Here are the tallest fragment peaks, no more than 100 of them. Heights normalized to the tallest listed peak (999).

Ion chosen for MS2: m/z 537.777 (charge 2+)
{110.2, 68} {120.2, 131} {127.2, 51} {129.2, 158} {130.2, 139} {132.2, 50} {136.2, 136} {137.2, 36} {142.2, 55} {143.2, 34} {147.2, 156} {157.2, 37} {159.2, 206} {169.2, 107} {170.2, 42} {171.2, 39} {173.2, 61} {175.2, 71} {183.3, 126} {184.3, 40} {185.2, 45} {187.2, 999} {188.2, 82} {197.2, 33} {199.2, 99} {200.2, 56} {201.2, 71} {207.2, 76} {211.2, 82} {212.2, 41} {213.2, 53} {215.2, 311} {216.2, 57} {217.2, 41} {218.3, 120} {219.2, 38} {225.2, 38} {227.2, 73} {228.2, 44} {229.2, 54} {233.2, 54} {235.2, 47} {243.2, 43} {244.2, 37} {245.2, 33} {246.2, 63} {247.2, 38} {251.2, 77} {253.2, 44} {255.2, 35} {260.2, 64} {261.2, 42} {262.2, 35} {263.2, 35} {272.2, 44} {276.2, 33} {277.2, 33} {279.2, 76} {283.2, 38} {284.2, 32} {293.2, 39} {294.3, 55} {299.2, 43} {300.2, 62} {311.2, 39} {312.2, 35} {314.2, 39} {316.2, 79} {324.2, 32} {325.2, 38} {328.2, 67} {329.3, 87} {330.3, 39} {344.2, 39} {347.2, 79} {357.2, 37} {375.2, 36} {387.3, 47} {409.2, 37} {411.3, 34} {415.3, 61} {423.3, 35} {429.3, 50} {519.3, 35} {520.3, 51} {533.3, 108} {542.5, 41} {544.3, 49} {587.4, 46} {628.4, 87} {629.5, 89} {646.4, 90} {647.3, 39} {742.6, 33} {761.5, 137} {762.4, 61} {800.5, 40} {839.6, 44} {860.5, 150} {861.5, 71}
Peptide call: DVVDLWEAK, very strong, 99%
Modifications: none; Molecular formula: C49H75N11O16; Calculated monoisotopic mass: 1073.5393 Da; Matched intensity: 43%; Bond coverage: 7 of 8; Protein match: ER membrane protein complex subunit 2 (411882, A0A7M7H509); Species: Apis mellifera; Measured neutral mass: 1073.539 Da; Stretches of unproven order: D1-V2
Assigned peaks:
y1-H2O	129.2
y1	147.2
imm(W)	159.2
a2	187.2
b2-H2O	197.2
y2-NH3	201.2
b2	215.2
y2	218.3
b3	314.2
y3-H2O	329.3
y3	347.2
b4-H2O	411.3
b4	429.3
y4	533.3
y5-H2O	628.4
y5-NH3	629.5
y5	646.4
y5 M+1	647.3
y6	761.5
y6 M+1	762.4
y7	860.5
y7 M+1	861.5

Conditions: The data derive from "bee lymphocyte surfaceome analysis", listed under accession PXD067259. The sample was prepared from Apis mellifera. The sample: material: hemocytes; extract: cell-surface tryptic shaving peptides. Protease used: trypsin. Acquired on Orbitrap Exploris 240 with HCD. MS2 resolution: low (0.5 m/z tolerance).